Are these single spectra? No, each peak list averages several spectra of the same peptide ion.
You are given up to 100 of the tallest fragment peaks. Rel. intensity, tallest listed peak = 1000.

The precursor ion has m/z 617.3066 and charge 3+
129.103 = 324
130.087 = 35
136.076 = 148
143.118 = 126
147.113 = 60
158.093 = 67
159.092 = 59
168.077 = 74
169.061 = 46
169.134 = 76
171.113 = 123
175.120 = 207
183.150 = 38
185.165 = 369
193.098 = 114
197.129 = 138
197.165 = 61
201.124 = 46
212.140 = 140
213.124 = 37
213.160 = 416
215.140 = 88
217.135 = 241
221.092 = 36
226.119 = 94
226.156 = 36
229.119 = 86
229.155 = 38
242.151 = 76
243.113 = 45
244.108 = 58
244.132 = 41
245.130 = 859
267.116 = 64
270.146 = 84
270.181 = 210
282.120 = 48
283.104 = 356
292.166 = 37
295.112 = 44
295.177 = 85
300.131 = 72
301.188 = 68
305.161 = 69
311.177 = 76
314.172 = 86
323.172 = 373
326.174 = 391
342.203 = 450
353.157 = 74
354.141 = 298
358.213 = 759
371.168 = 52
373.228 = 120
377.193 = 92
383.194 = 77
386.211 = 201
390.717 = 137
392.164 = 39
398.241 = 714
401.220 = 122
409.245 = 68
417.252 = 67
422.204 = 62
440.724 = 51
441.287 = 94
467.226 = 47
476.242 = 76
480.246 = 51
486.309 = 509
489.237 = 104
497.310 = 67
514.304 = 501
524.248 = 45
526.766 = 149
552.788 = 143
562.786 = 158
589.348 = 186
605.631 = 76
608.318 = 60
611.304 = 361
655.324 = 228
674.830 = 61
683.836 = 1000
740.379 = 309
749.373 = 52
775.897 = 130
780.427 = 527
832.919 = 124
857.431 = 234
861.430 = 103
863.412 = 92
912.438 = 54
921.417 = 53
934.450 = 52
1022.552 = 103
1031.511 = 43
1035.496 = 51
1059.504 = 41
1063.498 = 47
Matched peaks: 683.836 y14++; 611.304 precursor-H2O+++; 283.104 b3-NH3; 740.379 y15++; 354.141 b4-NH3; 655.324 y13++; 175.120 y1; 526.766 y11++; 775.897 y16++; 832.919 y17++; 861.430 y18++; 226.119 internal ATA-H2O; 863.412 y9-NH3; 476.242 y10++; 242.151 internal ALG; 353.157 b4-H2O; 168.077 b2-H2O; 300.131 b3; 158.093 a2; 674.830 y14-H2O++; 159.092 imm(W); 371.168 b4; 749.373 y7-NH3; 934.450 y10-NH3; 440.724 y9++; 1035.496 y11-NH3; 282.120 b3-H2O; 467.226 b5-NH3; 169.061 b2-NH3; 243.113 internal GNA; 524.248 b6-NH3; 244.132 internal ATA
Possible identities:
1. QGNALGWATAGGSGFRGSR, very high, 99%
Chemical formula: C78H120N28O25
Intensity explained: 29%
Bond coverage: 10 of 18

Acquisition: Origin (species): Escherichia coli. How were the ions fragmented? By HCD.